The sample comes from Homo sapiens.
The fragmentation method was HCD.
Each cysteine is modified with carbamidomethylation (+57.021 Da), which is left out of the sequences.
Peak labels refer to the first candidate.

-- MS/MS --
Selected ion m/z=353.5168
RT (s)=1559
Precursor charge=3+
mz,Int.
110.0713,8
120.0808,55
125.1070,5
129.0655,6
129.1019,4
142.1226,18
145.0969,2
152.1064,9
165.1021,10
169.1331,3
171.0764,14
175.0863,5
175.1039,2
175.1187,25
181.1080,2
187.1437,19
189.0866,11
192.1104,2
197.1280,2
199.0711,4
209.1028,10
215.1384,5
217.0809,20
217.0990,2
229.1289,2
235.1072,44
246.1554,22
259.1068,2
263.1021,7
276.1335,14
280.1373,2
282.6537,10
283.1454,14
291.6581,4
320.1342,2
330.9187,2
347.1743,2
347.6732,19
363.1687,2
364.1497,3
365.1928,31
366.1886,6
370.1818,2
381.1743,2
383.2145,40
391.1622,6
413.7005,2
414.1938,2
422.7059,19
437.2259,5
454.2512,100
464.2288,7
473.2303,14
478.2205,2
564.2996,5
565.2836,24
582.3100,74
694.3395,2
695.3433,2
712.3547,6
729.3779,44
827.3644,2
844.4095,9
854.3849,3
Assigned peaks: 175.1187 is y1+ | 246.1554 is y2+ | 383.2145 is y3+ | 192.1104 is y3++ | 454.2512 is y4+ | 582.3100 is y5+ | 291.6581 is y5++ | 729.3779 is y6+ | 365.1928 is y6++ | 844.4095 is y7+ | 422.7059 is y7++ | 473.2303 is y8++ | 215.1384 is b2+ | 229.1289 is y2-NH3+ | 366.1886 is y3-NH3+ | 437.2259 is y4-NH3+ | 565.2836 is y5-NH3+ | 283.1454 is y5-NH3++ | 712.3547 is y6-NH3+ | 413.7005 is y7-H2O++ | 414.1938 is y7-NH3++ | 464.2288 is y8-H2O++ | 197.1280 is b2-H2O+ | 187.1437 is a2+ | 181.1080 is int AH-CO | 189.0866 is int TD-CO | 199.0711 is int TD-H2O | 209.1028 is int AH | 217.0809 is int TD | 235.1072 is int DF-CO | 263.1021 is int DF | 276.1335 is int FQ | 364.1497 is int TDF | 391.1622 is int DFQ | 110.0713 is imm H | 120.0808 is imm F
Call: LTDFQAHAR
Probability correct: 0.99
Calculated mass: 1057.5305 Da
Matched intensity: 83%
Source protein: 2-Hydroxyacid oxidase 2 (HAO2, Q9NYQ3)
Residues: 6-14
Protein's organism: Homo sapiens
Measured neutral mass: 1057.529 Da